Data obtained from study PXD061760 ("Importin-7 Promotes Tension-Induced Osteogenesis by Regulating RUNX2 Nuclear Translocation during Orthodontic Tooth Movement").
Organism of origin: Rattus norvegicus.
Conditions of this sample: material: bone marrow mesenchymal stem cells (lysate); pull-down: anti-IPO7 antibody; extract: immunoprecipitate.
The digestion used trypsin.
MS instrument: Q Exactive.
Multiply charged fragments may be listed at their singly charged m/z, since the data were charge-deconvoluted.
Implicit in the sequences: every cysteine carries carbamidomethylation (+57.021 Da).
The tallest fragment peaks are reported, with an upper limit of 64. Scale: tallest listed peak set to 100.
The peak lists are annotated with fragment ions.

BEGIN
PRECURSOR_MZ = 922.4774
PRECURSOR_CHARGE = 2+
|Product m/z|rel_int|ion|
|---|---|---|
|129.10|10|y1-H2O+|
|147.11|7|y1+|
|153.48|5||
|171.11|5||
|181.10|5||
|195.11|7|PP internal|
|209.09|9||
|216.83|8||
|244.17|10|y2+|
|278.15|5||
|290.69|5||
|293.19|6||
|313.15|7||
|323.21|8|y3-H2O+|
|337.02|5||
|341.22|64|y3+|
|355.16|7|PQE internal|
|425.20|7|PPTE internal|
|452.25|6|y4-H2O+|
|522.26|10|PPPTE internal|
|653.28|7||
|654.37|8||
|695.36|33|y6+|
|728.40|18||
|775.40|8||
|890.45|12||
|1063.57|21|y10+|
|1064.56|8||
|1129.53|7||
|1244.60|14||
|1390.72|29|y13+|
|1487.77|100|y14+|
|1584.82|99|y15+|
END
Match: SATPPPTEPASLPQEPPK
Probability correct: 0.90
Theoretical neutral mass: 1842.9363 Da | Error: +2.1 ppm | Bond coverage: 8 of 17 | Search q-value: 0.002 | Species: Rattus norvegicus | Order taken from the database: S1-T3, P6-E8, P9-L12, P13-E15